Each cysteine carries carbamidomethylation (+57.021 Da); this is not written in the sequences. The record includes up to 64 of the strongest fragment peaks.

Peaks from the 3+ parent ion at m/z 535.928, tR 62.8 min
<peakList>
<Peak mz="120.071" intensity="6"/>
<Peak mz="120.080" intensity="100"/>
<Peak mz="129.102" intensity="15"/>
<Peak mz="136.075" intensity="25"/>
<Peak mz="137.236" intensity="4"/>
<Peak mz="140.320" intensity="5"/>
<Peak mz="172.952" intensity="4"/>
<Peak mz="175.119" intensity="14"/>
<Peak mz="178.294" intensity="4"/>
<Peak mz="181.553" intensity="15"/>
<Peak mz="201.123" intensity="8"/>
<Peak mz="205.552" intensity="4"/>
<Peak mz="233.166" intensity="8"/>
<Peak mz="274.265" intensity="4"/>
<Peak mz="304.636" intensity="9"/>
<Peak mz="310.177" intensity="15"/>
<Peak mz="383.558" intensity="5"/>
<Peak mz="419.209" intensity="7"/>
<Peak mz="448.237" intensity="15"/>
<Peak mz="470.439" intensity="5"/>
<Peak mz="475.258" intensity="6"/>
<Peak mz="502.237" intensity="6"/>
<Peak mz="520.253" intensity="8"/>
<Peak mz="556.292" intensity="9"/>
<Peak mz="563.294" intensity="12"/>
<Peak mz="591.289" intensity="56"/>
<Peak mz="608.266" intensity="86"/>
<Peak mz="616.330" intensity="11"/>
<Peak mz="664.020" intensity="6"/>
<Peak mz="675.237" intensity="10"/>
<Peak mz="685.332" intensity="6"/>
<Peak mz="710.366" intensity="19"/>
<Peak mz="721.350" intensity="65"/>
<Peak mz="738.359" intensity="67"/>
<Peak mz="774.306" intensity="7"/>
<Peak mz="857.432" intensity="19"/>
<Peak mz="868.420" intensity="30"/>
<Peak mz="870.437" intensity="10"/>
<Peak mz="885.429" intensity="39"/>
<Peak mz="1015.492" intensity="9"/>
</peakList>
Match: RFDTAFFLCCLR
Chance of being right: 0.99
PTMs: only the fixed ones
Formula: C72H108N20O18S2
Share of listed intensity explained: 75%
Cleavages seen: 8 of 11
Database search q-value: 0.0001
Protein: Acyl-coenzyme A diphosphatase NUDT19 (NUDT19, A8MXV4)
Location: 211-222
Species: Homo sapiens
Explained peaks: [(120.080, "imm. F"), (175.119, "y1"), (304.636, "y4++"), (419.209, "b3"), (448.237, "y3"), (502.237, "b4-H2O"), (520.253, "b4"), (563.294, "a5"), (591.289, "b5"), (608.266, "y4"), (710.366, "a6"), (721.350, "y5"), (738.359, "b6"), (857.432, "a7"), (868.420, "y6"), (885.429, "b7"), (1015.492, "y7")]
Looks chimeric with: DHGYSDVFEAYFR/3 at m/z 535.90, with y4 556.292, b6 675.237, y5 685.332, b7 774.306

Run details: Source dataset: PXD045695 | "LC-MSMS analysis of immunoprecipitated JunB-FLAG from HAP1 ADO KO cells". The origin of the sample is Homo sapiens. The sample: strain: HAP1; material: cells; genotype: ADO knockout, transfected with JUNB-FLAG plasmid; health: chronic myelogenous leukemia derived cell line; treatment: non-targeting control siRNA; dose: 25 nM siRNA; medium: IMDM; extract: JUNB-FLAG immunoprecipitation (Flag-Trap), Arg-C digest. Fragmentation: HCD; instrument: Orbitrap Eclipse.